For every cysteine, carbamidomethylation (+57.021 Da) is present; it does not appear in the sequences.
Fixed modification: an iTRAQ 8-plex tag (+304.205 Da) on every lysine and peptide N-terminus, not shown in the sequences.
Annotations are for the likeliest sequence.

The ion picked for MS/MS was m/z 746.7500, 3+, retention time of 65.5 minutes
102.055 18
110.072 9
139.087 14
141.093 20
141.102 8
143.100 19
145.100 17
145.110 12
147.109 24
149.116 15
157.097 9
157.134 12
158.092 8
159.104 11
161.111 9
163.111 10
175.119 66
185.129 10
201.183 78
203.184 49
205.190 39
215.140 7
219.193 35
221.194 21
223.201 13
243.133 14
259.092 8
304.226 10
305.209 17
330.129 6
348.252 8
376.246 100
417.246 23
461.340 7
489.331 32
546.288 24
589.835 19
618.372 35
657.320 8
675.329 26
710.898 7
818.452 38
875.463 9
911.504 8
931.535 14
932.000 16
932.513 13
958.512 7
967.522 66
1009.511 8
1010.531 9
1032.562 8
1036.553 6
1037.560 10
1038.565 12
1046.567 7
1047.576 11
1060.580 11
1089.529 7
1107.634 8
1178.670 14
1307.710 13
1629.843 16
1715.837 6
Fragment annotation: y1 at 175.119, y3 at 417.246, y4 at 546.288, y5 at 675.329, y6 at 1107.634, y7 at 1178.670, y7++ at 589.835, y8 at 1307.710, y9++ at 710.898, y12++ at 875.463, y13++ at 932.000, b1 at 376.246, b2 at 489.331, b3 at 618.372, b5 at 818.452, b6 at 931.535, b7 at 1060.580, b11++ at 911.504, b13++ at 1032.562, y1-NH3 at 158.092, y5-H2O at 657.320, a1 at 348.252, a2 at 461.340, int AL-CO at 157.134, int AL at 185.129, int LE-CO at 215.140, int LE at 243.133, int EE at 259.092, int EEA at 330.129, imm. E at 102.055
Candidate peptides:
#1 ALEEALEAKEELER (secure)
Chemical formula: C83[13C]14H164N24[15N]2O33
Monoisotopic mass: 2237.2365 Da
Organism: Homo sapiens

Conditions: Sampled organism(s): Homo sapiens. Sample conditions: material: uterosacral ligament connective tissue. Proteins were cut into peptides with trypsin. Mass spectrometer: Q Exactive.